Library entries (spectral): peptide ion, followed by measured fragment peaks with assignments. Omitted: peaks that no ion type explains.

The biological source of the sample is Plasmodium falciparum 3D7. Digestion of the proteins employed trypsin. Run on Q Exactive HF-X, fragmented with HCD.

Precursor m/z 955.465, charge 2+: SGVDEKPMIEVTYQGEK
m_z=136.076 | relInt=5 | label=immonium Y;
m_z=147.113 | relInt=9 | label=y1;
m_z=244.129 | relInt=9 | label=b3;
m_z=245.077 | relInt=11 | label=DE internal;
m_z=258.146 | relInt=8 | label=y2-H2O;
m_z=333.178 | relInt=14 | label=y3;
m_z=341.145 | relInt=9 | label=b4-H2O;
m_z=355.162 | relInt=8 | label=DEK-H2O internal;
m_z=359.156 | relInt=21 | label=b4;
m_z=373.173 | relInt=7 | label=DEK internal;
m_z=460.204 | relInt=9 | label=a5;
m_z=461.238 | relInt=8 | label=y4;
m_z=470.191 | relInt=9 | label=b5-H2O;
m_z=488.199 | relInt=24 | label=b5;
m_z=570.298 | relInt=4 | label=PMIEV internal;
m_z=598.287 | relInt=4 | label=b6-H2O;
m_z=616.295 | relInt=8 | label=b6;
m_z=624.300 | relInt=10 | label=y5;
m_z=711.867 | relInt=7 | label=y12++;
m_z=725.348 | relInt=16 | label=y6;
m_z=776.390 | relInt=3 | label=y13++;
m_z=824.422 | relInt=7 | label=y7;
m_z=953.462 | relInt=11 | label=y8;
m_z=1066.542 | relInt=5 | label=y9;
m_z=1086.515 | relInt=4 | label=b10;
m_z=1197.587 | relInt=6 | label=y10;
m_z=1294.637 | relInt=100 | label=y11;
m_z=1422.733 | relInt=6 | label=y12
Confidence: 99%